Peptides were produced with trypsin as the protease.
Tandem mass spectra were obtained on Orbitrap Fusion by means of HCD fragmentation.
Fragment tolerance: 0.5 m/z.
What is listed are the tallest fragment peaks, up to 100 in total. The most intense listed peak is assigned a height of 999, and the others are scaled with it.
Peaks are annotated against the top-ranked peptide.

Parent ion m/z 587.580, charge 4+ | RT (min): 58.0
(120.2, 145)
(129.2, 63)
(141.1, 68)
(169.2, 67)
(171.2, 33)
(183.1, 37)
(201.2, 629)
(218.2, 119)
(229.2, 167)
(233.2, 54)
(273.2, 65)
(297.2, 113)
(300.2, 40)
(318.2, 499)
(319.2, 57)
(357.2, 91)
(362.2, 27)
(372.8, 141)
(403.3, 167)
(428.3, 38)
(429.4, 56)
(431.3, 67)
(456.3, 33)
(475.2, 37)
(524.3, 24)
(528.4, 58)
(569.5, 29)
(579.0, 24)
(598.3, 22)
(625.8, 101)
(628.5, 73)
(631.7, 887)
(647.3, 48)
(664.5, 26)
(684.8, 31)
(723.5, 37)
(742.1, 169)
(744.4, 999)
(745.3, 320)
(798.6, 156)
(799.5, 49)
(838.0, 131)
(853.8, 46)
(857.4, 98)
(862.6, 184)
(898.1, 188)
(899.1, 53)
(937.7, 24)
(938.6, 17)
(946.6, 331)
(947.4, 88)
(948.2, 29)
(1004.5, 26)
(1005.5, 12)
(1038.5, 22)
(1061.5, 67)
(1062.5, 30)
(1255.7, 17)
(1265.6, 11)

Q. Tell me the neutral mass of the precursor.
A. 2346.291 Da, from (m/z − 1.00728) × 4.

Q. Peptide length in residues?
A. The peptide is 22 residues long.

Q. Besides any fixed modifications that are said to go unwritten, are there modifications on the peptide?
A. No modifications to list.

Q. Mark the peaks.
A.
129.2,y1-H2O
201.2,a2
218.2,y2
229.2,b2
300.2,b3
357.2,b4
456.3,b5
528.4,y9 2+
625.8,y17-H2O 3+ or y17-NH3 3+
628.5,y11 2+
631.7,y17 3+
684.8,y12 2+
742.1,y13 2+
798.6,y14 2+
862.6,y15 2+
898.1,y16 2+
937.7,y17-H2O 2+
946.6,y17 2+
1255.7,y11

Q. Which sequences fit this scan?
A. DIAGVPAQINIAEVRKPELDAK (0.99)

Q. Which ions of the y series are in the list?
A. y2, y9, y11, y12, y13, y14, y15, y16 and y17.

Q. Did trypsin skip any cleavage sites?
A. 1, namely after R15.